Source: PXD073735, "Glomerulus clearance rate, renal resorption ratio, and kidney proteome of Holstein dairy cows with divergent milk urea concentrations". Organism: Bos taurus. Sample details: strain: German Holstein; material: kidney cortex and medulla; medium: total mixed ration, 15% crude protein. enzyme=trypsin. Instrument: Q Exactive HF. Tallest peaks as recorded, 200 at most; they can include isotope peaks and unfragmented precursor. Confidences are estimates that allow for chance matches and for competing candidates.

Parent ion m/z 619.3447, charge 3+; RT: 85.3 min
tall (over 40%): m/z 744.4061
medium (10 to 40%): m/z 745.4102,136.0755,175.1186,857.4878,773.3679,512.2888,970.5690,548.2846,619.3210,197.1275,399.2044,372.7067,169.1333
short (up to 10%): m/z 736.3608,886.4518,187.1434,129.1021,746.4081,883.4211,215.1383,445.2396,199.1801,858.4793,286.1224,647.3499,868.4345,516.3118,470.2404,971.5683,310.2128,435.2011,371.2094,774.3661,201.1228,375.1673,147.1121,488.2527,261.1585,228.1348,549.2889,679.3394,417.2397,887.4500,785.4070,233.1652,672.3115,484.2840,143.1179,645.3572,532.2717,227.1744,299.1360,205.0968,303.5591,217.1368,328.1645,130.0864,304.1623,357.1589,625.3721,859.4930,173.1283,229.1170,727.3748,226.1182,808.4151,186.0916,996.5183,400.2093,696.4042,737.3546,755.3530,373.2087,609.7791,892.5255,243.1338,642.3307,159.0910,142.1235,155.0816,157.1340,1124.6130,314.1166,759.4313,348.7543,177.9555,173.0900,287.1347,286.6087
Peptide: ITMAAPGMILLPVLMER
Confidence: 99%
Other candidates: none found
Chemical formula: C83H146N20O21S3; Calculated mass: 1855.0134 Da; Bond coverage: 12 of 16; Order taken from the database: I1-T2, M3-A5, P6-G7
Peaks accounted for: y1 +R (175.1186) | y2 +E (304.1623) | y3 +M (435.2011) | y4 +L (548.2846) | y5 +V (647.3499) | y6 +P (744.4061) | y6++ (372.7067) | y7 +L (857.4878) | y8 +L (970.5690) | b2 +IT (215.1383) | b5 +MAA (488.2527) | b7 +PG (642.3307) | b8 +M (773.3679) | b9 +I (886.4518) | y2-NH3 (287.1347) | y6-NH3 (727.3748) | b2-H2O (197.1275) | b3-H2O (328.1645) | b4-H2O (399.2044) | b5-H2O (470.2404) | b8-H2O (755.3530) | b9-H2O (868.4345) | a2 (187.1434) | internal PG (155.0816) | internal IL-CO (199.1801) | internal APG (226.1182) | internal IL (227.1744) | internal PGM (286.1224) | internal LPV (310.2128) | internal APGM (357.1589) | internal TMAA (375.1673) | internal PGMIL (512.2888) | internal PGMILL (625.3721) | y6++ isotope (373.2087) | b4-H2O isotope (400.2093) | y4 isotope (549.2889) | y6 isotope (745.4102) | y6 2nd isotope (746.4081) | b8 isotope (774.3661) | b9 isotope (887.4500) | y8 isotope (971.5683)